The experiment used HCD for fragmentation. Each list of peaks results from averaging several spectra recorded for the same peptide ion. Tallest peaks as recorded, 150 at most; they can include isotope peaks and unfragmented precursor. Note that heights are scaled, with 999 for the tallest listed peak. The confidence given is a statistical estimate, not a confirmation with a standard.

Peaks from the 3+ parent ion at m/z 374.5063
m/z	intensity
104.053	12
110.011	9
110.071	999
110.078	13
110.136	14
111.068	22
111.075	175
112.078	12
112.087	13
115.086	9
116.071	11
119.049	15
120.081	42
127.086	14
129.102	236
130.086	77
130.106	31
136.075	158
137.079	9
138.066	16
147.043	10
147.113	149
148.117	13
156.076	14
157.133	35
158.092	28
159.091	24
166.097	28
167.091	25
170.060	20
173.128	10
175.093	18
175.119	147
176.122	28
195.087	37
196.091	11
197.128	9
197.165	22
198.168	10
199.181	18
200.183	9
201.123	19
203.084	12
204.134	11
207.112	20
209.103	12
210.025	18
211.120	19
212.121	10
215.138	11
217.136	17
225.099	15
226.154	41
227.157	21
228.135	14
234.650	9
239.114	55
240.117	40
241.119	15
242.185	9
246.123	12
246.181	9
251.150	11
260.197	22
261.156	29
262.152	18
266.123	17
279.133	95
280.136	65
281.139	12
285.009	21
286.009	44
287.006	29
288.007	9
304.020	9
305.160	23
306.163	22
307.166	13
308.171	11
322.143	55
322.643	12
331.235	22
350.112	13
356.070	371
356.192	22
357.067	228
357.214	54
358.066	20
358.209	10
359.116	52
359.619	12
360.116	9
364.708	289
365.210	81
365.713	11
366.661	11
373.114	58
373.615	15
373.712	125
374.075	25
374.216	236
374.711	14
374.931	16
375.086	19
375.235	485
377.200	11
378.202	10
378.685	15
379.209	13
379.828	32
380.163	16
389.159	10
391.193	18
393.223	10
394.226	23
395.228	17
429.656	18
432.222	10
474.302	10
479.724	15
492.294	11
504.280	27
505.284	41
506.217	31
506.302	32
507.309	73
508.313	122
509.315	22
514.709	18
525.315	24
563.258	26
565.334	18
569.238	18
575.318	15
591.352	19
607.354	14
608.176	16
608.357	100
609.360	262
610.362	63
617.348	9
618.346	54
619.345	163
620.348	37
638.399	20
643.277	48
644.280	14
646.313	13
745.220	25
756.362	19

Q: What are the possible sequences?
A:
1) YAMIHDESR | 0.99

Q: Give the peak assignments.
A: {"104.053": "immonium M", "110.071": "immonium H", "112.087": "immonium R-NH3", "136.075": "immonium Y", "137.079": "immonium Y iso1", "158.092": "y1-NH3", "175.119": "y1", "176.122": "y1 iso1", "207.112": "a2", "262.152": "y2", "322.143": "y5(2+)", "322.643": "y5(2+) iso1", "378.685": "y6(2+)", "391.193": "y3", "479.724": "y8(2+)", "506.217": "y4", "643.277": "y5", "644.280": "y5 iso1", "756.362": "y6"}

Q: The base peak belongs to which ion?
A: Assignment for m/z 110.071: immonium H, i.e. the immonium ion of histidine.

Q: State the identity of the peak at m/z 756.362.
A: m/z 756.362 = y6; the last 6 residues (IHDESR), charge 1+.

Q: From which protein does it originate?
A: Uncharacterized ferredoxin-like protein YdhX (ydhX, P77375), residues 37 to 45.